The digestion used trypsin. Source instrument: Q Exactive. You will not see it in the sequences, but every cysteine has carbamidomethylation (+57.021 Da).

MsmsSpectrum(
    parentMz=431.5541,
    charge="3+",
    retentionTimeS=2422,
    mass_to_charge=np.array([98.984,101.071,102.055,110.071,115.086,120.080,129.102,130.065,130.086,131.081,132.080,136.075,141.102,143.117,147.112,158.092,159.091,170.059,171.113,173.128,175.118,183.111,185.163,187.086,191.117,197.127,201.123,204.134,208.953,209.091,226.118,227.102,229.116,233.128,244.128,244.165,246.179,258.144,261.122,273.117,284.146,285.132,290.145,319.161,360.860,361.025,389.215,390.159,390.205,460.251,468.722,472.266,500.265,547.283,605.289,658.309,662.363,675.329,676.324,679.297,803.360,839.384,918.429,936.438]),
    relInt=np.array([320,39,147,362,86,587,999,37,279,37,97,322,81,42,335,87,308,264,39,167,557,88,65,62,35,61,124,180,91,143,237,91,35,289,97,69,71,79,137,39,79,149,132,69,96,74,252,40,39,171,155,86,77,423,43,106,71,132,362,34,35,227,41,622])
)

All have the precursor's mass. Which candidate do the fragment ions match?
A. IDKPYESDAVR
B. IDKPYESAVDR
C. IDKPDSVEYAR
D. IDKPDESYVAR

Answer: B
b and y ions matched in the spectrum: 8 for A, 10 for B, 5 for C and 5 for D.

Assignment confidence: very high
Peak labels:
175.118  y1
290.145  y2
389.215  y3
460.251  y4
547.283  y5
676.324  y6
839.384  y7
936.438  y8
468.722  y8(2+)
229.116  b2
158.092  y1-17
273.117  y2-17
658.309  y6-18
918.429  y8-18
201.123  a2
258.144  internal-SAV
102.055  imm E
136.075  imm Y